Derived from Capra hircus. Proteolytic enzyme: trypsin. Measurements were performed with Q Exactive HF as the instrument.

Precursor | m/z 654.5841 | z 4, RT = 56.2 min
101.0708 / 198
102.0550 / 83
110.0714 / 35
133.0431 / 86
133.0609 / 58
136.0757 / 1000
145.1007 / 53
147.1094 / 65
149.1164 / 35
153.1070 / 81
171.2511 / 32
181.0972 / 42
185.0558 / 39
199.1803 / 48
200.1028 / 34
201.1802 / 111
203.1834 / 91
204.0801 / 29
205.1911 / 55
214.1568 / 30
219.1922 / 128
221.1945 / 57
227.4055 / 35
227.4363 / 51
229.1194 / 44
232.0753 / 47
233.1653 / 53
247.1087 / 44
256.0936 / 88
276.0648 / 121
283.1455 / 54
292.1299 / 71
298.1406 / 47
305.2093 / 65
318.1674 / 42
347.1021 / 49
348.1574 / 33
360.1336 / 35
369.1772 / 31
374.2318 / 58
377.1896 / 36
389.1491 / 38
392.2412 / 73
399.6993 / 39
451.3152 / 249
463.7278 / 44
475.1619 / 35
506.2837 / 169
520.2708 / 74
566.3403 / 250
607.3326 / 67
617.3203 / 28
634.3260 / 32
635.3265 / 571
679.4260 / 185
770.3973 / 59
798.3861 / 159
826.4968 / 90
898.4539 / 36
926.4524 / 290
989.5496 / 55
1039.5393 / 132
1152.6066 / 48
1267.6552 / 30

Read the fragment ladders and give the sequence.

With m/z 654.5841 and charge 4+, the precursor has a neutral mass of 2614.307 Da.

y series, read from the C-terminus, starting from water plus a proton (19.018):
y1 451.3152: +432.2974 = K(+304.21)
y2 566.3403: +115.0251 = D
y3 679.4260: +113.0857 = L/I
y4 826.4968: +147.0708 = F
y5 989.5496: +163.0528 = Y
Step from the final y ion to the whole peptide (MH+): 1625.76 = a gap (residues unknown)

With a proton (1.007) as the starting point, the b ladder from the N-terminus reads:
b1 392.2412: +391.2339 = S with the terminal +304.21
b2 506.2837: +114.0425 = N
b3 635.3265: +129.0428 = E
b4 798.3861: +163.0596 = Y
b5 926.4524: +128.0663 = Q
b6 1039.5393: +113.0869 = L/I
b7 1152.6066: +113.0673 = L/I

Between the cleavages of b 1152.6066 and y 989.5496, by the precursor mass: 474.17 = a gap (residues unknown)

The steps fix [iTRAQ8plex]-SNEYQLL{474.17}YFLDK[iTRAQ8plex], where a mass stands for residues that they leave open. L stands for leucine or isoleucine, which have the same mass.

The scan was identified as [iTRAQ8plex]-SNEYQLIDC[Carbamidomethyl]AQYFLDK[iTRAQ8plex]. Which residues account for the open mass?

DC[Carbamidomethyl]AQ accounts for the 474.17 gap (calc. 474.153).
Whole peptide: calculated 2614.320 Da, measured 2614.307.

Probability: 0.99
Assigned peaks: y1 at 451.3152, y2 at 566.3403, y3 at 679.4260, y4 at 826.4968, y5 at 989.5496, b1 at 392.2412, b2 at 506.2837, b3 at 635.3265, b4 at 798.3861, b5 at 926.4524, b6 at 1039.5393, b7 at 1152.6066, b8 at 1267.6552, b3-H2O at 617.3203, a3 at 607.3326, a4 at 770.3973, a5 at 898.4539, internal AQ at 200.1028, internal C[Carbamidomethyl]A-CO at 204.0801, internal C[Carbamidomethyl]A at 232.0753, internal DC[Carbamidomethyl] at 276.0648, internal YQ at 292.1299, internal DC[Carbamidomethyl]A at 347.1021, internal C[Carbamidomethyl]AQ at 360.1336, internal IDC[Carbamidomethyl] at 389.1491, imm. Q at 101.0708, imm. E at 102.0550, imm. C(cam) at 133.0431, imm. Y at 136.0757, whole tag at 305.2093